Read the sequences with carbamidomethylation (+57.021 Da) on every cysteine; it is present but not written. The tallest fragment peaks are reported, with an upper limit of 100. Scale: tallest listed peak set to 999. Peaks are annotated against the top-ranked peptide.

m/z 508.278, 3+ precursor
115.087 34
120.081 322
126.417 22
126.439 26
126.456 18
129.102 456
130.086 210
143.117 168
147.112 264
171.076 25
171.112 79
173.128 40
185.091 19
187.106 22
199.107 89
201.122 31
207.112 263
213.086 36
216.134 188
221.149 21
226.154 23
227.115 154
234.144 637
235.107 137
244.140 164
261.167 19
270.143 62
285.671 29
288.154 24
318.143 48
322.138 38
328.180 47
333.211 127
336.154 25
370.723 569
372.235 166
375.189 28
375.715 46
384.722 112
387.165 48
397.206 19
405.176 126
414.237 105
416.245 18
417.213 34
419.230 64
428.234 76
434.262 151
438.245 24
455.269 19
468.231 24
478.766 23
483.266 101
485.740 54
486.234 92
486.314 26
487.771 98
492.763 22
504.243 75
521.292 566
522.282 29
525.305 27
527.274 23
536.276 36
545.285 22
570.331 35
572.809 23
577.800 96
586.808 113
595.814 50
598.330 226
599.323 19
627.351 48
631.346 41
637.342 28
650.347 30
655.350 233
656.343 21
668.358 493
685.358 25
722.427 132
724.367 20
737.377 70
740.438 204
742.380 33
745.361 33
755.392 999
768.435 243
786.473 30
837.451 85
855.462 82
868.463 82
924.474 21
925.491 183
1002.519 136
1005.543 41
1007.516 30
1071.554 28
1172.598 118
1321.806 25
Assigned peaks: 147.112 [y1 +K], 234.144 [y2 +S], 333.211 [y3 +V], 434.262 [y4 +T], 521.292 [y5 +S], 668.358 [y6 +F], 755.392 [y7 +S], 868.463 [y8 +L], 925.491 [y9 +G], 244.140 [b2 +SR], 372.235 [b3 +K], 598.330 [b5 +PE], 655.350 [b6 +G], 328.180 [b6++], 768.435 [b7 +L], 384.722 [b7++], 855.462 [b8 +S], 428.234 [b8++], 1002.519 [b9 +F], 545.285 [b10++ +S], 595.814 [b11++ +T], 129.102 [y1-H2O], 130.086 [y1-NH3], 216.134 [y2-H2O], 416.245 [y4-H2O], 650.347 [y6-H2O], 737.377 [y7-H2O], 631.346 [y12-H2O++], 227.115 [b2-NH3], 637.342 [b6-H2O], 375.715 [b7-H2O++], 837.451 [b8-H2O], 419.230 [b8-H2O++], 492.763 [b9-H2O++], 1071.554 [b10-H2O], 536.276 [b10-H2O++], 1172.598 [b11-H2O], 586.808 [b11-H2O++], 570.331 [a5], 627.351 [a6], 740.438 [a7], 143.117 [GL-CO internal], 171.112 [GL internal], 173.128 [LS-CO internal], 187.106 [VS internal], 201.122 [LS internal], 207.112 [SF-CO internal], 226.154 [KP internal], 235.107 [SF internal], 270.143 [STV-H2O internal], 288.154 [STV internal], 318.143 [FST-H2O internal], 322.138 [SFS internal], 336.154 [FST internal], 375.189 [STVS internal], 397.206 [PEGL internal], 120.081 [imm F]
Best hit: SRKPEGLSFSTVSK, confident, 99%
PTMs: none | Monoisotopic mass: 1521.8151 Da | Matched intensity: 78% | Bond coverage: 11 of 13 | Observed mass: 1521.812 Da

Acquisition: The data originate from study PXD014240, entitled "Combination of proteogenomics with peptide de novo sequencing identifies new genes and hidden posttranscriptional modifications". In terms of species, the sample is from Sordaria macrospora. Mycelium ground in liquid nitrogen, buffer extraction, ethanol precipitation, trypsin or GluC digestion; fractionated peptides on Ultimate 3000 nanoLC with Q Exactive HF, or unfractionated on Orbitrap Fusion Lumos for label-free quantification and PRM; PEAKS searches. Sample details: strain: R19027 (wild type); genotype: wild type; genome: PRJNA391581; material: mycelium; time: 7 days; medium: BMM liquid medium; method: trypsin digestion, pH 8. Digestion was done with trypsin.